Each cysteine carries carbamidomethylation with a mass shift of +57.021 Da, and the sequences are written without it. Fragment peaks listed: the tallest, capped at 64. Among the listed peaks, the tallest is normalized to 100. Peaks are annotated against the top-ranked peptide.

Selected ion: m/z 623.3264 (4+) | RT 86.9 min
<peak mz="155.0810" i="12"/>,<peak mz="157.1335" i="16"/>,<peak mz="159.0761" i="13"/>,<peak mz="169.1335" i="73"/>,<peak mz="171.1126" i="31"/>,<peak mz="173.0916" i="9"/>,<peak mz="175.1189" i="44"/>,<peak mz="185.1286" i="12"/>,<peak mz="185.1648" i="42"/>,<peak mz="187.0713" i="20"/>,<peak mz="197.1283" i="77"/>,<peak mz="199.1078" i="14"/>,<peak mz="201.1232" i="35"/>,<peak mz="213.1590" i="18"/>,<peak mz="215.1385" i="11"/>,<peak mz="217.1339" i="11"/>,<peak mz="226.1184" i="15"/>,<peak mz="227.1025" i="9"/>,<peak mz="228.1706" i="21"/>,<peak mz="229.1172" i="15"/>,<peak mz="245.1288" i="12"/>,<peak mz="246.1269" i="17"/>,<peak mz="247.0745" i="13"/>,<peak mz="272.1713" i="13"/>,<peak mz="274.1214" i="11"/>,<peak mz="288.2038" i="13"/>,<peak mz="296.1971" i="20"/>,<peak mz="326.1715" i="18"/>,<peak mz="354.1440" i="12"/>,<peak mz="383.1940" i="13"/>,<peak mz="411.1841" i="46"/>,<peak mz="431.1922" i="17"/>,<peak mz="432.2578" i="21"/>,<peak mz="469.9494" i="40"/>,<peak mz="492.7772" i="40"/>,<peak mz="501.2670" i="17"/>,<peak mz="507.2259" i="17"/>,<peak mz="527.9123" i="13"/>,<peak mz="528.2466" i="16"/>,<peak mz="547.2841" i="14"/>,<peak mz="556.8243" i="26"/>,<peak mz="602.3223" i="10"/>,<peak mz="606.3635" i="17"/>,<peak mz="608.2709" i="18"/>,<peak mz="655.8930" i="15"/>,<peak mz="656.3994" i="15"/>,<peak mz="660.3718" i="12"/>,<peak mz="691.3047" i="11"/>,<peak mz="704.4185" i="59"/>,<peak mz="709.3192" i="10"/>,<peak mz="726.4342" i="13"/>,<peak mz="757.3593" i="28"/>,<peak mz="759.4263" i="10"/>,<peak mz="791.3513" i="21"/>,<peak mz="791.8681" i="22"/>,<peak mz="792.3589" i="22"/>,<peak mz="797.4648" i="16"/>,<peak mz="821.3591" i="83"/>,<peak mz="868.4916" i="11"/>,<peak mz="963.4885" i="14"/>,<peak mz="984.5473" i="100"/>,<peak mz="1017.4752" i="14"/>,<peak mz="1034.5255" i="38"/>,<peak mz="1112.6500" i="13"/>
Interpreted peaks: 175.1189 -> y1 +R, 432.2578 -> y3 +KE, 547.2841 -> y4 +D, 660.3718 -> y5 +L, 984.5473 -> y8 +PQV, 492.7772 -> y8^2, 1112.6500 -> y9 +K, 556.8243 -> y9^2, 606.3635 -> y10^2 +V, 655.8930 -> y11^2 +V, 704.4185 -> y12^2 +P, 469.9494 -> y12^3, 199.1078 -> b2 +TP, 608.2709 -> b5 +FFD, 709.3192 -> b6 +T, 691.3047 -> b6-H2O, 171.1126 -> a2, 296.1971 -> internal-PVV, 326.1715 -> internal-EPV, 383.1940 -> internal-GEPV, 507.2259 -> internal-PFFD, 656.3994 -> y11^2 iso1
Match: TPFFDTSTGEPVVKPQVLDKER
Reliability: firm, 99%
Other candidates: none
Modified residues: none | Calculated monoisotopic mass: 2489.2802 Da | Error: -1.5 ppm | Matched intensity: 38% | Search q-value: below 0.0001 | Protein's organism: Ruegeria pomeroyi | Measured neutral mass: 2489.276 Da

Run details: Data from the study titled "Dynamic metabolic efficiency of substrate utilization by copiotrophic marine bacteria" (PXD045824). Organisms in this study: Alteromonas macleodii and Ruegeria pomeroyi DSS-3. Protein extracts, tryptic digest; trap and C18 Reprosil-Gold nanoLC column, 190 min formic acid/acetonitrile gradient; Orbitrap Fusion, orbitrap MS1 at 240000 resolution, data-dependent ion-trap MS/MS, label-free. Recorded for this sample: strain: DSS-3; material: cells; medium: glucose + acetate. The digestion used trypsin. What were the spectra measured on? Orbitrap Fusion.